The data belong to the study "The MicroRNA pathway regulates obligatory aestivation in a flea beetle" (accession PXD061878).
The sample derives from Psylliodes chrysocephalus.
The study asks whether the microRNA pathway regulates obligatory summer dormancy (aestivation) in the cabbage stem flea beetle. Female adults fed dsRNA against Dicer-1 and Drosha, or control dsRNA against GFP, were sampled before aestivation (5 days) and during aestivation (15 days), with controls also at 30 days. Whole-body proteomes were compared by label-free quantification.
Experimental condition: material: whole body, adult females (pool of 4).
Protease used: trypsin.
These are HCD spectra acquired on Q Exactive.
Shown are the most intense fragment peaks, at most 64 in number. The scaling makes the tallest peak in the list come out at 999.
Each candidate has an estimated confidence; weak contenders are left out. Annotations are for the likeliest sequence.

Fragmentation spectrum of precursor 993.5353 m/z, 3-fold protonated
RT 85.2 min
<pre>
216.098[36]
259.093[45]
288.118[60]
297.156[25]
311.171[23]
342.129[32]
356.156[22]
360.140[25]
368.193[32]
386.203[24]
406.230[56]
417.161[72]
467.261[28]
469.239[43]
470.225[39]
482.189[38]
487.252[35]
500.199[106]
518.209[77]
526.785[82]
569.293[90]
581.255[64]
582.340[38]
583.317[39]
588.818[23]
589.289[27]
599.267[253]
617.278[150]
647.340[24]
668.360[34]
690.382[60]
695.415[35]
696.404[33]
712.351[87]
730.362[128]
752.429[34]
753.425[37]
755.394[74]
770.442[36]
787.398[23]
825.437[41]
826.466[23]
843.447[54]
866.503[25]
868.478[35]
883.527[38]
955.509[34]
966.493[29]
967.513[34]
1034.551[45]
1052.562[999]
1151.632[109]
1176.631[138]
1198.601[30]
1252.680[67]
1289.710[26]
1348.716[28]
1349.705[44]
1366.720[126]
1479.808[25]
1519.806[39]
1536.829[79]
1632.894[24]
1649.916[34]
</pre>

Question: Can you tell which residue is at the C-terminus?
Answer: Lysine, K.

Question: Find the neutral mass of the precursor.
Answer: Subtract 1.00728 from the m/z and multiply the result by 3: 2977.584 Da.

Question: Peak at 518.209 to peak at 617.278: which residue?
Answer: The residue mass of valine (V) is 99.068, which matches the gap of 99.069.

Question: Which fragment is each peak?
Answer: 406.230 [y4], 569.293 [y5 +Y], 668.360 [y6 +V], 755.394 [y7 +S], 868.478 [y8 +L], 955.509 [y9 +S], 1052.562 [y10 +P], 526.785 [y10^2], 1151.632 [y11 +V], 1252.680 [y12 +T], 1366.720 [y13 +N], 1479.808 [y14 +I], 1536.829 [y15 +G], 1649.916 [y16 +L], 288.118 [b3 +SAE], 417.161 [b4 +E], 518.209 [b5 +T], 617.278 [b6 +V], 730.362 [b7 +I], 843.447 [b8 +I], 1034.551 [y10-H2O], 1348.716 [y13-H2O], 1349.705 [y13-NH3], 1519.806 [y15-NH3], 1632.894 [y16-NH3], 500.199 [b5-H2O], 599.267 [b6-H2O], 712.351 [b7-H2O], 825.437 [b8-H2O], 1198.601 [b12-H2O], 216.098 [NT internal], 259.093 [EE internal], 342.129 [EET-H2O internal], 360.140 [EET internal], 386.203 [GINT internal], 647.340 [PSLSVY internal]

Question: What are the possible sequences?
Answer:
1. SAEETVIINTASILGINTVPSLSVYSATK, probability 99%